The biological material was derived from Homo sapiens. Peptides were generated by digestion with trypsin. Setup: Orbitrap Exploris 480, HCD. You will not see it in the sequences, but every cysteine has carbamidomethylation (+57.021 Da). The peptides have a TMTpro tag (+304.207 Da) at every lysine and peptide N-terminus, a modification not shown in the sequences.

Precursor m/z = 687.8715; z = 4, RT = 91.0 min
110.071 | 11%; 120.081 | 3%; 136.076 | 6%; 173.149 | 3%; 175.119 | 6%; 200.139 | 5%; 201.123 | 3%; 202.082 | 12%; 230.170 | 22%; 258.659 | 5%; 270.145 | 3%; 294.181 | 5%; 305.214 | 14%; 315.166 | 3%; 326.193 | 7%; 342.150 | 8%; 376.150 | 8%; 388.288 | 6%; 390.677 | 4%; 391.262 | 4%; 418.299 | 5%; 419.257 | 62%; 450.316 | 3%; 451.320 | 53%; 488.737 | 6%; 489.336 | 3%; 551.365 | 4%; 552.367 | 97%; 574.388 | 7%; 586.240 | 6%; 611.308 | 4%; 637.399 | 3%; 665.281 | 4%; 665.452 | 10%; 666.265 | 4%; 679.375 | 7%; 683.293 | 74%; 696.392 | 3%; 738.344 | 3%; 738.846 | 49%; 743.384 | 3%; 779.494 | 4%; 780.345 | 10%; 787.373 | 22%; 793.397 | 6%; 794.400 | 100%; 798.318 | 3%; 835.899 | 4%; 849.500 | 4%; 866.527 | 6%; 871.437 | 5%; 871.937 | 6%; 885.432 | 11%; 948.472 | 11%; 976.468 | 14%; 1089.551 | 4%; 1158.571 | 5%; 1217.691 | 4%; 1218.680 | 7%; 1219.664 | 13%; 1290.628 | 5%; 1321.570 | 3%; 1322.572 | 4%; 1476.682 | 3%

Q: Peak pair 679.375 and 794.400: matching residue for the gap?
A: The residue mass of aspartate (D) is 115.027, which matches the gap of 115.025.

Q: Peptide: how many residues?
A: It has 19 residues.

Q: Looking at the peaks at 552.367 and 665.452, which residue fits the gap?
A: The spacing comes out at 113.085. That corresponds to leucine or isoleucine (L/I), residue mass 113.084.

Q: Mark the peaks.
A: 451.320 -> y1 +K; 552.367 -> y2 +T; 665.452 -> y3 +I; 779.494 -> y4 +N; 866.527 -> y5 +S; 419.257 -> b1 +N; 679.375 -> b3 +PY; 794.400 -> b4 +D; 1476.682 -> b10; 738.846 -> b10(2+); 787.373 -> b11(2+) +P; 835.899 -> b12(2+) +P; 885.432 -> b13(2+) +V; 849.500 -> y5-NH3; 391.262 -> a1; 201.123 -> int IS; 202.082 -> int SN; 294.181 -> int PPV; 315.166 -> int ISN; 376.150 -> int PYD; 586.240 -> int PGRCD; 683.293 -> int PPGRCD; 136.076 -> Y immonium; 305.214 -> whole tag

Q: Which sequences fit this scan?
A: NPYDPPGRCDPPVISNITK
Confidence: 99%

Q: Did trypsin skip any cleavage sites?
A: Missed sites: 1, after R8.

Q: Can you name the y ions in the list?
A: y1, y2, y3, y4 and y5.

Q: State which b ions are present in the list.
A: b1, b3, b4, b10, b11, b12 and b13.

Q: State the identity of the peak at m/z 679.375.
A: m/z 679.375, ion b3, the first 3 residues (NPY), charge 1+.